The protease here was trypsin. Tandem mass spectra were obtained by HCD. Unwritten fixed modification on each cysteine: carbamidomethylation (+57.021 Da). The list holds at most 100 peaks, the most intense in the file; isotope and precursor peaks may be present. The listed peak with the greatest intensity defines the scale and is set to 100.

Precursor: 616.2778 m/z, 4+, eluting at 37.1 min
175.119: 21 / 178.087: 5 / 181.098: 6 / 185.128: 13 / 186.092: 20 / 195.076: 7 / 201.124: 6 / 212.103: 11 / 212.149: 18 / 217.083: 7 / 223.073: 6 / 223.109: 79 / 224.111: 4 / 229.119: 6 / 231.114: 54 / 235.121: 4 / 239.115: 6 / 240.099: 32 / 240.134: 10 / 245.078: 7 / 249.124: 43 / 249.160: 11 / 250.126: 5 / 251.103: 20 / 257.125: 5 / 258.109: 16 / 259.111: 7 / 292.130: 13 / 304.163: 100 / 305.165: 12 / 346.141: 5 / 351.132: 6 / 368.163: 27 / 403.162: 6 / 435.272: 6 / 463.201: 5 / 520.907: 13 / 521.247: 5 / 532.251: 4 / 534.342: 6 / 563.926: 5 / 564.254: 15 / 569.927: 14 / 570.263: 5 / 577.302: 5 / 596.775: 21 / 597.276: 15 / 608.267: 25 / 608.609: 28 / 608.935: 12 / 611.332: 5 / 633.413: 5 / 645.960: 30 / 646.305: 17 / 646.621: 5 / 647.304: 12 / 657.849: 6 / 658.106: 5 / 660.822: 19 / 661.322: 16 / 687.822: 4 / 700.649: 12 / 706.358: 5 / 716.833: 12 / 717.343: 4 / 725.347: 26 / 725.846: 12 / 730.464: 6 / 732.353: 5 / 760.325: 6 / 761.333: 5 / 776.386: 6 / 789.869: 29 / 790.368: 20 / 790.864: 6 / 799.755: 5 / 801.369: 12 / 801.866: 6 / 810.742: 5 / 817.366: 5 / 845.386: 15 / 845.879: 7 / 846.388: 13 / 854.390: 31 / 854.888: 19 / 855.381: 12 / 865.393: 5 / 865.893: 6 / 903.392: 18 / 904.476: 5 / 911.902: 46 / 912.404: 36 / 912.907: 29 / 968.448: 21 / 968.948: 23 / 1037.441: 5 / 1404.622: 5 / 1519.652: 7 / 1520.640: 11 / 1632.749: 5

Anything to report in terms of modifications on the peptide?
No reportable modification.

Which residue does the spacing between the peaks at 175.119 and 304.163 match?
Gap of 129.044 observed, consistent with residue mass 129.043 for glutamate (E).

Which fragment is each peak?
y2 304.163 | internal SY-28 223.109 | y14(2+) 911.902 | a2 249.124 | y14(2+) iso1 912.404 | y13(2+) 854.390 | y15(3+) 645.960 | y14(2+) iso2 912.907 | y12(2+) 789.869 | y5(2+) 368.163 | y11(2+) 725.347 | y14(3+) 608.267 | y15(2+) iso1 968.948 | y1 175.119 | y9(2+) 596.775 | y15(2+) 968.448 | internal SY 251.103 | y12(2+) iso1 790.368 | y13(2+) iso1 854.888 | y10(2+) 660.822 | y14-17(2+) 903.392 | y10(2+) iso1 661.322 | y13-18(2+) 845.386 | y9(2+) iso1 597.276 | y13(3+) 569.927 | y2 iso1 305.165 | y11(2+) iso1 725.846 | y11-17(2+) 716.833 | internal DE 245.078 | internal DE-28 217.083 | internal LD 229.119 | y12(2+) iso2 790.864 | internal LD-28 201.124 | b3-18 346.141 | y13(3+) iso1 570.263 | a2 iso1 250.126 | y8(2+) 532.251 | internal SY-28 iso1 224.111

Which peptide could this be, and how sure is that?
EFSYLDEEEKEKAECRDER [near certain, 99%]

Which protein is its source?
DnaJ homolog subfamily C member 2 (DNAJC2, Q99543), residues 226 to 244.

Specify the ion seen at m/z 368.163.
The identity of the m/z 368.163 peak is y5(2+): the last 5 residues (CRDER), charge 2+.

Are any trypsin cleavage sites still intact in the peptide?
Cleavage was missed after K10, K12 and R16, for a total of 3.

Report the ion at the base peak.
Ion: y2. m/z: 304.163. Corresponds to the last 2 residues (ER), charge 1+.